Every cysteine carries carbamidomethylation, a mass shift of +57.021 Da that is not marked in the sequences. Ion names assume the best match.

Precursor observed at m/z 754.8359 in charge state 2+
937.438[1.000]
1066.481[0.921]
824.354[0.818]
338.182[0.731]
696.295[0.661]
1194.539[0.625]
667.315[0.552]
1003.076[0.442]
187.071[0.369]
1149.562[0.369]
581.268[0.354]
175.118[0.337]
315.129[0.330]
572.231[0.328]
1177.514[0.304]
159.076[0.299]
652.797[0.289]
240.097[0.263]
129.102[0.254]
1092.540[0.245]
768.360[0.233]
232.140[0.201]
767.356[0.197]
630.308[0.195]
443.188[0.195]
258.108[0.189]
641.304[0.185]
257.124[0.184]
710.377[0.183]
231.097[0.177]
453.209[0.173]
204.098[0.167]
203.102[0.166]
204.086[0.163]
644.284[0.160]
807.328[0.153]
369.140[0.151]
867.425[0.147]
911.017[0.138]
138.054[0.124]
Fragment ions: 175.118 is y1 +R | 338.182 is y2 +Y | 453.209 is y3 +D | 581.268 is y4 +Q | 696.295 is y5 +D | 824.354 is y6 +Q | 937.438 is y7 +L | 1066.481 is y8 +E | 1194.539 is y9 +Q | 187.071 is b2 +DA | 315.129 is b3 +Q | 443.188 is b4 +Q | 572.231 is b5 +E | 807.328 is y6-NH3 | 1177.514 is y9-NH3 | 652.797 is y10-H2O^2 | 159.076 is a2 | 240.097 is QE-H2O internal | 257.124 is QQ internal | 258.108 is QE internal
Rank 1: DAQQELQDQDYR, 0.99
Mods: none | Molecular formula: C61H93N19O26 | Monoisotopic mass: 1507.6539 Da | Protein's organism: Cricetulus griseus

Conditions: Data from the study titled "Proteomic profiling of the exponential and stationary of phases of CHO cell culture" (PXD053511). The material is from Cricetulus griseus. Recorded for this sample: strain: CHO-K1GS (non-antibody producing); material: cell pellet; medium: CD FortiCHO with 4 mM L-glutamine; treatment: cycloheximide before harvest; dose: 100 µg/ml for 5 min; time: 96 h (exponential phase). Proteolytic enzyme: trypsin. Mass spectrometer Orbitrap Eclipse, fragmentation HCD.